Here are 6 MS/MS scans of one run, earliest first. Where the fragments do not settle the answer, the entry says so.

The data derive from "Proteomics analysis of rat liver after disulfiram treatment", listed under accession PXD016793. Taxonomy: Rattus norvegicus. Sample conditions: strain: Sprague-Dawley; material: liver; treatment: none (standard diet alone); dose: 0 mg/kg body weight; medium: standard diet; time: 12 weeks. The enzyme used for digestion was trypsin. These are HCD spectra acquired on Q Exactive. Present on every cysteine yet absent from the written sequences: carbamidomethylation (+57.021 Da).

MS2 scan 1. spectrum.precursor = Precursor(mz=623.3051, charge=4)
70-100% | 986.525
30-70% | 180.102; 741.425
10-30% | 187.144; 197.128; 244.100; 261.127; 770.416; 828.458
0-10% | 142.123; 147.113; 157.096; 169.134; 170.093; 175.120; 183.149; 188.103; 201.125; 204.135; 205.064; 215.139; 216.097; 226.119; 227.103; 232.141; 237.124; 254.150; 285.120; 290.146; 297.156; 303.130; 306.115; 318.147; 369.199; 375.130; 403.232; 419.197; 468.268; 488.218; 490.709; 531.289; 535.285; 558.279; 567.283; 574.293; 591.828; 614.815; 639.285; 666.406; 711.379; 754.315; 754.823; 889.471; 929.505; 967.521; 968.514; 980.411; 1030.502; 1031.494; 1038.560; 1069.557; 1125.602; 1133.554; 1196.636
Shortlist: {"AREDHQGENLDENLVPVAAAEGR": 0.60, "another sequence or form": 0.40}
Matched peaks: 175.120 -> y1 +R, 232.141 -> y2 +G, 574.293 -> y6, 770.416 -> y8 +PV, 754.823 -> b13++, 170.093 -> b3-H2O++

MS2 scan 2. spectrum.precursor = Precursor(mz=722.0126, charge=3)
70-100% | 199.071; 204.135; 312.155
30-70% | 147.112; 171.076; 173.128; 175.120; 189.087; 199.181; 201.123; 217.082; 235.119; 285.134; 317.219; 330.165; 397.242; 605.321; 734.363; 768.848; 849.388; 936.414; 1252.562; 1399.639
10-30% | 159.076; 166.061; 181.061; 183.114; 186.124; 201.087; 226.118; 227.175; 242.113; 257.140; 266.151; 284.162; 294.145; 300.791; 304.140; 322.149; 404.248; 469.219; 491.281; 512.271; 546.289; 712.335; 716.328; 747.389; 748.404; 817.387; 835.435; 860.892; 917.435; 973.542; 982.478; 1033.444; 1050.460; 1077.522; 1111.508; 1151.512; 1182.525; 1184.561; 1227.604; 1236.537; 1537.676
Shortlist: {"ESLISPHFTTNSDENSSIGK at M+1": 0.99}
Modifications: none | Explained intensity: 71% | Organism: Rattus norvegicus
Matched peaks: 147.112 -> y1 +K, 204.135 -> y2 +G, 317.219 -> y3 +I, 404.248 -> y4 +S, 491.281 -> y5 +S, 605.321 -> y6 +N, 734.363 -> y7 +E, 849.388 -> y8 +D, 936.414 -> y9 +S, 1050.460 -> y10 +N, 1151.512 -> y11 +T, 1252.562 -> y12 +T, 1399.639 -> y13 +F, 768.848 -> y14++ +H, 817.387 -> y15++ +P, 860.892 -> y16++ +S, 917.435 -> y17++ +I, 217.082 -> b2 +ES, 330.165 -> b3 +L, 1227.604 -> b11, 186.124 -> y2-H2O, 1033.444 -> y10-NH3, 199.071 -> b2-H2O, 312.155 -> b3-H2O, 512.271 -> b5-H2O, 189.087 -> a2, 173.128 -> internal-SL-CO, 183.114 -> internal-SL-H2O, 199.181 -> internal-LI-CO, 201.123 -> internal-SL, 227.175 -> internal-LI, 235.119 -> internal-PH, 257.140 -> internal-HF-CO, 285.134 -> internal-HF, 304.140 -> internal-SPH-H2O, 322.149 -> internal-SPH, 469.219 -> internal-SPHF

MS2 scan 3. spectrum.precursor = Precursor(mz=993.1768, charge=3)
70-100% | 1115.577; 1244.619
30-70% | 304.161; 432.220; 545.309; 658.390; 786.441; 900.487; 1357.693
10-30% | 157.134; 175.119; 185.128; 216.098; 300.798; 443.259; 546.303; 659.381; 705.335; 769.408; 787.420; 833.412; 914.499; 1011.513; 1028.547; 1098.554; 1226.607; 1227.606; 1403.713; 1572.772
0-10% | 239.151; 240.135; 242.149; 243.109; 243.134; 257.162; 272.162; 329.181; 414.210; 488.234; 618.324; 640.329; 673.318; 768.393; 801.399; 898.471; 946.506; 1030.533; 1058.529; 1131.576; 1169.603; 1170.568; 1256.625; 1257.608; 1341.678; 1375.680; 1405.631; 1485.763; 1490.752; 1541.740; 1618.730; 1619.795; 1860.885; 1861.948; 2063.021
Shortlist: {"LASSEGLQKPSASFSQLESQNQLLQER at M+2": 0.99}
Modifications: none | Explained intensity: 80%
Matched peaks: 175.119 -> y1 +R, 304.161 -> y2 +E, 432.220 -> y3 +Q, 545.309 -> y4 +L, 658.390 -> y5 +L, 786.441 -> y6 +Q, 900.487 -> y7 +N, 1028.547 -> y8 +Q, 1115.577 -> y9 +S, 1244.619 -> y10 +E, 1357.693 -> y11 +L, 1485.763 -> y12 +Q, 1572.772 -> y13 +S, 185.128 -> b2 +LA, 272.162 -> b3 +S, 488.234 -> b5 +SE, 914.499 -> b9, 1169.603 -> b12 +PSA, 1256.625 -> b13 +S, 1403.713 -> b14 +F, 1490.752 -> b15 +S, 414.210 -> y3-H2O, 769.408 -> y6-NH3, 1011.513 -> y8-NH3, 1098.554 -> y9-NH3, 1226.607 -> y10-H2O, 1227.606 -> y10-NH3, 1860.885 -> y16-NH3, 640.329 -> b7-H2O, 768.393 -> b8-H2O, 801.399 -> b16-NH3++, 157.134 -> a2, 216.098 -> internal-SQ, 242.149 -> internal-LQ, 243.109 -> internal-QN, 243.134 -> internal-LE, 257.162 -> internal-QK, 329.181 -> internal-SQL

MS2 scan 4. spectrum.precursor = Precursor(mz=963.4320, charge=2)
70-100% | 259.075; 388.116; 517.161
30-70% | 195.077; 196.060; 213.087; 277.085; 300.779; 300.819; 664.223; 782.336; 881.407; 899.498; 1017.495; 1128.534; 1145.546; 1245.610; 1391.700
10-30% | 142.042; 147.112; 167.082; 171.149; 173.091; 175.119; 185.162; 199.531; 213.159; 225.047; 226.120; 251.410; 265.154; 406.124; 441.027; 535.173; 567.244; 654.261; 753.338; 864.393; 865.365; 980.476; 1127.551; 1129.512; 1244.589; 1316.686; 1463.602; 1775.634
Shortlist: {"EM[+15.9949]EEFVQSSGEHGVVVF": 0.90}
Modifications: oxidation on M2 | Explained intensity: 47% | Organism: Rattus norvegicus
Matched peaks: 265.154 -> y2 +VF, 1017.495 -> y10, 1145.546 -> y11 +Q, 1391.700 -> y13 +FV, 277.085 -> b2 +EM[+15.9949], 406.124 -> b3 +E, 535.173 -> b4 +E, 1463.602 -> b13, 1127.551 -> y11-H2O, 1128.534 -> y11-NH3, 213.087 -> b2-CH4SO, 259.075 -> b2-H2O, 388.116 -> b3-H2O, 517.161 -> b4-H2O, 664.223 -> b5-H2O

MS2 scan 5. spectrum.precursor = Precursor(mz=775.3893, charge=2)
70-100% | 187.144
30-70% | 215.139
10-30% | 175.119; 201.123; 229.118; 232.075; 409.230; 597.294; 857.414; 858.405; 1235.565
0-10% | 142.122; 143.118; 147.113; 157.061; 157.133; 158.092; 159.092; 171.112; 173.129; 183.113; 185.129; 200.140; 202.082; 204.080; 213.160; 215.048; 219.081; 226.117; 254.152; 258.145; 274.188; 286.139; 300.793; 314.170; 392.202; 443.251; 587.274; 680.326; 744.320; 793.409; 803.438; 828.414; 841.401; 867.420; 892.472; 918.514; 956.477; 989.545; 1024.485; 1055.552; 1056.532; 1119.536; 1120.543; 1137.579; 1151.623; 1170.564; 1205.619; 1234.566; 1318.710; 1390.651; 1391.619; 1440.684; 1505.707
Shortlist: {"ACIDTALEN[+0.9840]LSTLK": 0.50, "another sequence or form": 0.50}
Matched peaks: 147.113 -> y1 +K, 918.514 -> y8, 989.545 -> y9 +A, 1205.619 -> y11 +DT, 1318.710 -> y12 +I, 232.075 -> b2 +AC, 204.080 -> a2

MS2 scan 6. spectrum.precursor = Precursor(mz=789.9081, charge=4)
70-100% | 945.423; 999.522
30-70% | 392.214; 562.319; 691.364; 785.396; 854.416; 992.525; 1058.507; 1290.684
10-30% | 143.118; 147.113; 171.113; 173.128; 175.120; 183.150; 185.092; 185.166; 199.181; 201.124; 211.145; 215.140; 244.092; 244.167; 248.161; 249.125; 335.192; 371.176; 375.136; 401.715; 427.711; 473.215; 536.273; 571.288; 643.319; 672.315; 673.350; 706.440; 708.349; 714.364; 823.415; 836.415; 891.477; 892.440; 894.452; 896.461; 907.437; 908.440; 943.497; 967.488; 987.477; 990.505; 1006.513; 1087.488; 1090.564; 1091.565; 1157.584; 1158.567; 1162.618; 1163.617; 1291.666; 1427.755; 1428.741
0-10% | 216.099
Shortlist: {"ISHFSAAACLVPICSLHGAAVTTVEGIGSTK at M+2": 0.99}
Modifications: only the fixed ones | Explained intensity: 63% | Organism: Rattus norvegicus
Matched peaks: 147.113 -> y1 +K, 248.161 -> y2 +T, 335.192 -> y3 +S, 392.214 -> y4 +G, 562.319 -> y6 +GI, 691.364 -> y7 +E, 891.477 -> y9 +TV, 992.525 -> y10 +T, 1162.618 -> y12 +AV, 1290.684 -> y14 +GA, 1427.755 -> y15 +H, 894.452 -> y18++ +CSL, 999.522 -> y20++ +PI, 201.124 -> b2 +IS, 643.319 -> b6, 714.364 -> b7 +A, 785.396 -> b8 +A, 945.423 -> b9 +C, 473.215 -> b9++, 1058.507 -> b10 +L, 1157.584 -> b11 +V, 673.350 -> y7-H2O, 990.505 -> y20-H2O++, 173.128 -> a2, 143.118 -> internal-AV-CO, 171.113 -> internal-AV, 183.150 -> internal-PI-CO, 211.145 -> internal-PI, 371.176 -> internal-PIC, 571.288 -> internal-PICSL, 708.349 -> internal-PICSLH, 1163.617 -> y12 M+1